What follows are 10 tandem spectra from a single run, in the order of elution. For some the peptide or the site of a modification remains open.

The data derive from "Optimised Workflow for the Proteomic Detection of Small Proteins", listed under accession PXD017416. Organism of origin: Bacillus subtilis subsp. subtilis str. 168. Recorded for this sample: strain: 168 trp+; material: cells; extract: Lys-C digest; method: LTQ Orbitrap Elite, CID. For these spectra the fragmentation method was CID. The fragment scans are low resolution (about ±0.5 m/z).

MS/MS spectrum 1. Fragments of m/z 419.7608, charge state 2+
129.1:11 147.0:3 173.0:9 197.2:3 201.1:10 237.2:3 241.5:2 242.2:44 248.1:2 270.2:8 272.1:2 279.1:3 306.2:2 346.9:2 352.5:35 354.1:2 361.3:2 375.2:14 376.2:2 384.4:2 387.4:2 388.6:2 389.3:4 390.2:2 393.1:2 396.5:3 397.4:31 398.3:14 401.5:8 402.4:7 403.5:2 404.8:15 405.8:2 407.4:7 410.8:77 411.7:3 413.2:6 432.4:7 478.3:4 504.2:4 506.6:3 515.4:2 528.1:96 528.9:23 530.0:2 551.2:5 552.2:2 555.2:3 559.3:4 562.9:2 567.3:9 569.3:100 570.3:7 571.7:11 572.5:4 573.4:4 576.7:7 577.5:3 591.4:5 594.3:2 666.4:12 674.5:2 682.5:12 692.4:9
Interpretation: (+57.02)-VIHALTK
P(correct): 65%
Other contenders: none
Peaks accounted for:
- 129.1: a1 or y1-H2O
- 242.2: a2
- 270.2: b2
- 361.3: y3
- 389.3: b3-H2O
- 407.4: b3
- 410.8: precursor-H2O²⁺
- 432.4: y4
- 478.3: b4
- 569.3: y5
- 570.3: y5 M+1
- 573.4: b5-H2O
- 591.4: b5
- 682.5: y6
- 692.4: b6

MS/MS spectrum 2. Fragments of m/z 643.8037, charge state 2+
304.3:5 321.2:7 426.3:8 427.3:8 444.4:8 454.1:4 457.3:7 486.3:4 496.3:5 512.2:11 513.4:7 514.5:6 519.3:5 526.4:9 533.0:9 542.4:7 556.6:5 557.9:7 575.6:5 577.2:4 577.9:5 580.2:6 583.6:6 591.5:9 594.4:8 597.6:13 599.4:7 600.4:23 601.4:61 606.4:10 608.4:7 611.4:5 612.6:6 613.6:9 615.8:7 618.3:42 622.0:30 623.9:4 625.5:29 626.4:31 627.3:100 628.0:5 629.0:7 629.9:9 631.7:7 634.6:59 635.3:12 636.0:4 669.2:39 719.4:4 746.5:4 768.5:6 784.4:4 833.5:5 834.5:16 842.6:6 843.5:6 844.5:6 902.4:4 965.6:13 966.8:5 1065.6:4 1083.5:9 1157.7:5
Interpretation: (+43.01)-AKEFVTNSYQG
P(correct): 65%
Other contenders: AK(+43.01)EFVTNSYQG - 10%
The site of the modification is ambiguous.
Peaks accounted for for the first candidate:
- 454.1: y4
- 519.3: b4
- 600.4: b5-H2O
- 606.4: b10²⁺
- 618.3: b5
- 634.6: precursor-H2O²⁺
- 669.2: y6
- 719.4: b6
- 833.5: b7
- 902.4: b8-H2O
- 1083.5: b9

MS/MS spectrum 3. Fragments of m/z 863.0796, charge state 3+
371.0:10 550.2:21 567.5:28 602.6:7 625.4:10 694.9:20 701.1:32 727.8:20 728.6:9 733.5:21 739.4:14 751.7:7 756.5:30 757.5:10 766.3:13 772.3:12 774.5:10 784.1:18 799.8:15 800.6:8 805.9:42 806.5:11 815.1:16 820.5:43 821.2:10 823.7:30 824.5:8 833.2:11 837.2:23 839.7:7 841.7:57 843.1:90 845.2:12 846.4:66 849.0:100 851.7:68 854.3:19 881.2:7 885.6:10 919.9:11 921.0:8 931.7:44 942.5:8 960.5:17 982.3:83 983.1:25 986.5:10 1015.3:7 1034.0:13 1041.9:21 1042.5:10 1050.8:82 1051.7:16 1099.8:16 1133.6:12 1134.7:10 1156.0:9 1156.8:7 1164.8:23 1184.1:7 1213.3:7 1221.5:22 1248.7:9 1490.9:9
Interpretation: (+43.01)-ETDVHTTDGNILDFTEPNRELK
P(correct): 75%
Other contenders: none
Peaks accounted for:
- 567.5: y9²⁺
- 625.4: b5
- 701.1: y18³⁺
- 739.4: y6-NH3
- 756.5: y6
- 757.5: y6 M+1
- 772.3: y20³⁺
- 805.9: y21³⁺
- 823.7: y14²⁺
- 843.1: b15-H2O²⁺
- 851.7: b15²⁺
- 881.2: y15²⁺
- 885.6: y7
- 931.7: y16²⁺
- 942.5: b8
- 982.3: y17²⁺
- 986.5: y8
- 1050.8: y18²⁺
- 1133.6: y9
- 1134.7: y9 M+1
- 1164.8: b20²⁺
- 1221.5: b21²⁺
- 1248.7: y10

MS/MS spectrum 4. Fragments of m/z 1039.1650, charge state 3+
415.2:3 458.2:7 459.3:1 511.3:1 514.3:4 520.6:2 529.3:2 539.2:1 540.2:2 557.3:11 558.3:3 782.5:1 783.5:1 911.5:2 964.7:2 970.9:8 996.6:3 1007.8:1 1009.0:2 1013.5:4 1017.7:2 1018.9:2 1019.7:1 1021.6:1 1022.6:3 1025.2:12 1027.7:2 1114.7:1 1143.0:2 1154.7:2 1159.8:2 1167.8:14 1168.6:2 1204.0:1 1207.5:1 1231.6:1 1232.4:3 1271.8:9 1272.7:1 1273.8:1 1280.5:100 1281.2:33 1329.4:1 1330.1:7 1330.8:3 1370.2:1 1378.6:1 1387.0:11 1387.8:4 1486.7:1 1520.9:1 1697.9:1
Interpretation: (+43.01)-YHNVPGAPEFTYSIQTIDQSRETYQK
P(correct): 35%
Other contenders: none
Peaks accounted for:
- 458.2: b3
- 459.3: b3 M+1
- 529.3: a4
- 557.3: b4
- 558.3: b4 M+1
- 1022.6: y8-NH3
- 1154.7: y9
- 1167.8: y19²⁺
- 1280.5: y22²⁺
- 1330.1: y23²⁺
- 1330.8: b23-H2O²⁺
- 1387.0: y24²⁺

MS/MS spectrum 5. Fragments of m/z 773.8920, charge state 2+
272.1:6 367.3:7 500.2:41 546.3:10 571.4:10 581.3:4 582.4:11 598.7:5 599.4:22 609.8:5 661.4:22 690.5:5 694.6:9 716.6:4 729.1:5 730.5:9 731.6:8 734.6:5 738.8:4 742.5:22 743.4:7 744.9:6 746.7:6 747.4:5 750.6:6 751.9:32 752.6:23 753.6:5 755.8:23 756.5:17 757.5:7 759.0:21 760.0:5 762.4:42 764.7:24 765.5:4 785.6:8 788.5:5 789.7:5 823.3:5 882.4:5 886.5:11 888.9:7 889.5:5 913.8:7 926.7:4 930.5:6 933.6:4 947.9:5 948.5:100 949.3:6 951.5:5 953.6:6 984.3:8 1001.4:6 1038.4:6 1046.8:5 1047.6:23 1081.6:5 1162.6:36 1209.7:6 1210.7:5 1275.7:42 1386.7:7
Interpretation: (+57.02)-LTLDVWTDGSTGPK
P(correct): 65%
Other contenders: none
Peaks accounted for:
- 272.1: b2
- 367.3: b3-H2O
- 500.2: b4
- 546.3: y6
- 571.4: a5
- 581.3: b5-H2O
- 599.4: b5
- 661.4: y7
- 762.4: y8
- 764.7: precursor-H2O²⁺
- 785.6: b6
- 886.5: b7
- 930.5: y9-H2O
- 948.5: y9
- 1001.4: b8
- 1047.6: y10
- 1162.6: y11
- 1275.7: y12

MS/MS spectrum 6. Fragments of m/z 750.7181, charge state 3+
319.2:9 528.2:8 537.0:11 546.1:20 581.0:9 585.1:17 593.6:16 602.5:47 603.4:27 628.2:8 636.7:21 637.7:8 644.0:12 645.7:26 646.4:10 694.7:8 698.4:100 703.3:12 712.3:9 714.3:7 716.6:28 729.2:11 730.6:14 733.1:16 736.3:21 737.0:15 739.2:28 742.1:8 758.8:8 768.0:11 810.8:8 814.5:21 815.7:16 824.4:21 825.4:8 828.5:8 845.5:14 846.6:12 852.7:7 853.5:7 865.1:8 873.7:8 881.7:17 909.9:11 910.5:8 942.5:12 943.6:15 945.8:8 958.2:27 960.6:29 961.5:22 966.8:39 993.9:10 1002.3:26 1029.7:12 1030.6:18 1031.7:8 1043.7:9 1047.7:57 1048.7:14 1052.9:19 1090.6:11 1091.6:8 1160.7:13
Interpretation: (+43.01)-NADRKSVFEISDEINGLATK
P(correct): 75%
Other contenders: NADRK(+43.01)SVFEISDEINGLATK - 15%
The site of the modification is ambiguous.
Peaks accounted for for the first candidate:
- 319.2: y3
- 546.1: b9²⁺
- 581.0: y11²⁺
- 602.5: b10²⁺
- 603.4: y6
- 698.4: b6-NH3 or y19³⁺
- 703.3: b12²⁺
- 716.6: y7
- 768.0: b13²⁺
- 814.5: b7
- 845.5: y8
- 881.7: b15²⁺
- 943.6: b8-H2O or y9-NH3
- 960.6: y9
- 966.8: b17²⁺
- 1002.3: b18²⁺
- 1043.7: b19-H2O²⁺
- 1052.9: b19²⁺
- 1090.6: b9
- 1091.6: b9 M+1
- 1160.7: y11

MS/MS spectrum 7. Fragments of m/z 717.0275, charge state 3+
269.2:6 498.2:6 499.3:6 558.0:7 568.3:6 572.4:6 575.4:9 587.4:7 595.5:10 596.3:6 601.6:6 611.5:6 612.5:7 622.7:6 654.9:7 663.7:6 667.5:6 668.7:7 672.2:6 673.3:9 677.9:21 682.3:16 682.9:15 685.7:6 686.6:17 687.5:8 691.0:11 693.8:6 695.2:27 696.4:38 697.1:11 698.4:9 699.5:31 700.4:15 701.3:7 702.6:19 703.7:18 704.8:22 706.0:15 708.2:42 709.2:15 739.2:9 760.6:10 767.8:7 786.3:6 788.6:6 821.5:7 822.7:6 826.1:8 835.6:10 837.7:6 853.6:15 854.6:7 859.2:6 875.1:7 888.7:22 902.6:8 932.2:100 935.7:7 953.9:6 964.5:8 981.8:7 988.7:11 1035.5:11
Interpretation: (+43.01)-GSVSAEVISLKAEEMIEEGK
P(correct): 75%
Other contenders: none
Peaks accounted for:
- 269.2: b3-H2O
- 558.0: b11²⁺
- 575.4: y5
- 673.3: b7
- 682.3: y12²⁺
- 739.2: y13²⁺
- 786.3: b8
- 835.6: b16-H2O²⁺ or y7
- 888.7: y16²⁺
- 932.2: y17²⁺
- 1035.5: y9

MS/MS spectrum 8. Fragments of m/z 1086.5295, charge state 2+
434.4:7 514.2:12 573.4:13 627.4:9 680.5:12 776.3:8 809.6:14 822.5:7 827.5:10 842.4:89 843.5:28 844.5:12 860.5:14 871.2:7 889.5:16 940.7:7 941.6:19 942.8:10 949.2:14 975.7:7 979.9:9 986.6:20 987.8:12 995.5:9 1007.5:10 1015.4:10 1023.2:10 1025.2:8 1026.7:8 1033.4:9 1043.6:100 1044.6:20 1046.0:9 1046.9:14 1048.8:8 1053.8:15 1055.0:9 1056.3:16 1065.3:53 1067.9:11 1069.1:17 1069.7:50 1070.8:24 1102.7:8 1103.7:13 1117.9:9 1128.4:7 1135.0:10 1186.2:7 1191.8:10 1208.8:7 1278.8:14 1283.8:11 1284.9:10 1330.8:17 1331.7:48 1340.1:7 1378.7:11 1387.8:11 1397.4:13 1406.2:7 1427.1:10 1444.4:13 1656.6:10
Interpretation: (+43.01)-TEEMNQIDVQVPEVGDVVK
P(correct): 35%
Other contenders: none
Peaks accounted for:
- 776.3: b6
- 842.4: y8
- 843.5: y8 M+1
- 889.5: b7
- 941.6: y9
- 942.8: y9 M+1
- 986.6: b8-H2O
- 1069.7: y10
- 1070.8: y10 M+1
- 1103.7: b9
- 1283.8: y12
- 1284.9: y12 M+1
- 1330.8: b11

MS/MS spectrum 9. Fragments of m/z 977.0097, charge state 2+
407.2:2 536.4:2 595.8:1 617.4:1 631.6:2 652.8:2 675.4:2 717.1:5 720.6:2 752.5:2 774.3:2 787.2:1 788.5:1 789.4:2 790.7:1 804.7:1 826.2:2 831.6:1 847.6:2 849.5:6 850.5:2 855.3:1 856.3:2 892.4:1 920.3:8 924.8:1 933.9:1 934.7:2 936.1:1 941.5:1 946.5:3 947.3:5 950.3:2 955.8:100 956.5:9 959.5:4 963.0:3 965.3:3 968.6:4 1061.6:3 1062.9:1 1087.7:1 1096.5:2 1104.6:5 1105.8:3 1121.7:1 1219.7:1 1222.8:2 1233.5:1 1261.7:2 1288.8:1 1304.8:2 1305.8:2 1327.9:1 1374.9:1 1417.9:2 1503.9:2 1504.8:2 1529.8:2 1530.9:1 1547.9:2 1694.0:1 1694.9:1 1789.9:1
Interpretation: (+43.01)-APFPRITYDEAIEFLK
P(correct): 70%
Other contenders: none
Peaks accounted for:
- 536.4: y4
- 652.8: b11²⁺
- 847.6: b14²⁺
- 849.5: y7
- 850.5: y7 M+1
- 920.3: y15²⁺
- 946.5: y8-H2O
- 1104.6: b9
- 1105.8: b9 M+1
- 1304.8: b11
- 1305.8: b11 M+1

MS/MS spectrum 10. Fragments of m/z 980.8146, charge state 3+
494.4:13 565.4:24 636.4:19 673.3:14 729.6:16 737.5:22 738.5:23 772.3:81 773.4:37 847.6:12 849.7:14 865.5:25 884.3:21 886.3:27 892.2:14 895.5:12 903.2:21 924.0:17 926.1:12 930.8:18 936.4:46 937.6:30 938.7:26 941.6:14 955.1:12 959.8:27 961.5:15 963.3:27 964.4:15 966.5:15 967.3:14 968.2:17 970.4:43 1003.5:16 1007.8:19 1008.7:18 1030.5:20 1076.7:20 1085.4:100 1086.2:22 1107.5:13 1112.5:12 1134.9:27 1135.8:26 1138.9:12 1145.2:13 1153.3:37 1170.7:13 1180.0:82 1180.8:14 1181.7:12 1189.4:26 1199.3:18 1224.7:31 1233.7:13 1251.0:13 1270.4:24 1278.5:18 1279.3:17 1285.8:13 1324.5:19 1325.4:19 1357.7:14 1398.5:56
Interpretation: (+43.01)-EVLC(+57.02)QVPISTKEDIDYAAQTAAEAFK
P(correct): 75%
Other contenders: none
Peaks accounted for:
- 494.4: y4
- 565.4: y5
- 636.4: y6
- 673.3: b5
- 737.5: y7
- 772.3: b6 or b13²⁺
- 865.5: y8
- 886.3: y16²⁺ or b15²⁺
- 936.4: y9
- 937.6: y9 M+1
- 1003.5: b17²⁺
- 1085.4: y20²⁺
- 1134.9: y21²⁺
- 1153.3: b20²⁺
- 1170.7: y11 or b10
- 1278.5: y23²⁺
- 1285.8: y12
- 1324.5: b24²⁺
- 1398.5: y13